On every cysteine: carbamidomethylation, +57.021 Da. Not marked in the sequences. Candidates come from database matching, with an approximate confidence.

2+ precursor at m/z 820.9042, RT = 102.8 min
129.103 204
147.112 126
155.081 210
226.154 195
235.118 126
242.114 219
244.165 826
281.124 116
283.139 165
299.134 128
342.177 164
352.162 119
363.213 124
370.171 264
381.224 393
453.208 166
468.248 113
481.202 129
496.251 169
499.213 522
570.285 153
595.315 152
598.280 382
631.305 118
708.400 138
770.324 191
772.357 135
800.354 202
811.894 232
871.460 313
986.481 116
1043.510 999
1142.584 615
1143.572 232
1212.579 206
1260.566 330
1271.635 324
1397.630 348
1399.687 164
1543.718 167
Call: AGTAQGTFYLYFSSK
Estimated probability: 0.90
Could also be: none
Modifications: none; Elemental formula: C77H109N17O23; Precursor error: +3.4 ppm; Explained intensity: 15%; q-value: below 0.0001; Protein match: TetR family transcriptional regulator (BATR1942_15185, A0ABM5M1F8); Protein positions: 37-51; Order taken from the database: A1-Q5, G6-L10, F12-S14
Annotated peaks:
mz,ion
129.103,y1-H2O
147.112,y1
283.139,b4-H2O
468.248,y4
598.280,y10-NH3++
631.305,y5
811.894,precursor-H2O++
1212.579,y10

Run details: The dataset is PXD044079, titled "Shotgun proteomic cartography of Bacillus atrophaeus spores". Sample species: Bacillus atrophaeus ATCC 9372. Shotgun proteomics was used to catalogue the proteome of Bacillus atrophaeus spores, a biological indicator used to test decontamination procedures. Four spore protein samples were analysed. Conditions of this sample: strain: ATCC 9372; material: spores; extract: SDS-PAGE single band, trypsin digest. Digestion protease: trypsin. Instrument: Q Exactive HF.